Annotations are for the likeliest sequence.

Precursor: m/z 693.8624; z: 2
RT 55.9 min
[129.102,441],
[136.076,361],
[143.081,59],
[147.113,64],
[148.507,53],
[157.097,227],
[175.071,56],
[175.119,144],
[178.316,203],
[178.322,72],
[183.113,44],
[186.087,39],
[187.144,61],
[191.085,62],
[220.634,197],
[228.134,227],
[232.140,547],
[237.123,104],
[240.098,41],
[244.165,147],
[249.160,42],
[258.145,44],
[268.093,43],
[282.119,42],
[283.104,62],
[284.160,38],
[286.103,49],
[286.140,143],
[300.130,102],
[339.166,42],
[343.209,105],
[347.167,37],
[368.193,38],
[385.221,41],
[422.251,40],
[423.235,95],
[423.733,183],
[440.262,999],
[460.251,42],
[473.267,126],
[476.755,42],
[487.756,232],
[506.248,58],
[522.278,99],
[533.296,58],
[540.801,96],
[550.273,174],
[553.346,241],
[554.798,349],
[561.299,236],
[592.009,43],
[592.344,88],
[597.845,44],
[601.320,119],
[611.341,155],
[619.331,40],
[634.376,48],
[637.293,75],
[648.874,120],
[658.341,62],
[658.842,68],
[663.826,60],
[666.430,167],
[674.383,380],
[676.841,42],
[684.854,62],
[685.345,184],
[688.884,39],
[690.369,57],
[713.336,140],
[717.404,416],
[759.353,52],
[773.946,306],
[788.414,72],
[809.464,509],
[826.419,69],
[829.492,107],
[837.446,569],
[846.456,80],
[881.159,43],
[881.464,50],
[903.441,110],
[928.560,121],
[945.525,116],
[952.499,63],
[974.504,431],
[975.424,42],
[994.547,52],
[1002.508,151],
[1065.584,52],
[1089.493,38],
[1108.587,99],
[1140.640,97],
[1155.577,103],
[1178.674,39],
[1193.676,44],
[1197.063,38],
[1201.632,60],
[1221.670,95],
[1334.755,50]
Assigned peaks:
y1: 175.119
y2: 232.140
y3: 347.167
y4: 460.251
y5: 561.299
y6: 674.383
y7: 837.446
y8: 974.504
y8 2+: 487.756
y11: 1201.632
y11 2+: 601.320
y12 2+: 658.341
b2: 186.087
b4: 300.130
b6: 550.273
b7: 713.336
b8: 826.419
b11: 1155.577
b4-H2O: 282.119
b4-NH3: 283.104
a6: 522.278
parent-H2O 2+: 684.854
parent-NH3 2+: 685.345
int(GGI): 228.134
int(LDG): 286.140
immonium Y: 136.076
y12 2+ isotope: 658.842
Peptide call: ANGGIHYITLDGR
Reliability: 0.99
Other candidates: -
Theoretical neutral mass: 1385.7052 Da; Error: +3.7 ppm; Intensity explained: 36%; Cleavages seen: 11 of 12; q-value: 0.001; Protein match: IgGFc-binding protein (FCGBP, Q9Y6R7); Residues: 4858-4870; Organism: Homo sapiens; Observed mass: 1385.710 Da

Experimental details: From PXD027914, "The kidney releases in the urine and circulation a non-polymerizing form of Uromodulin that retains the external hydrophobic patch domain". Sample organism: Homo sapiens. The sample: method: Orbitrap Fusion Lumos, trypsin digest, EThcD. Peptides were produced with trypsin as the protease. Fragmentation by HCD.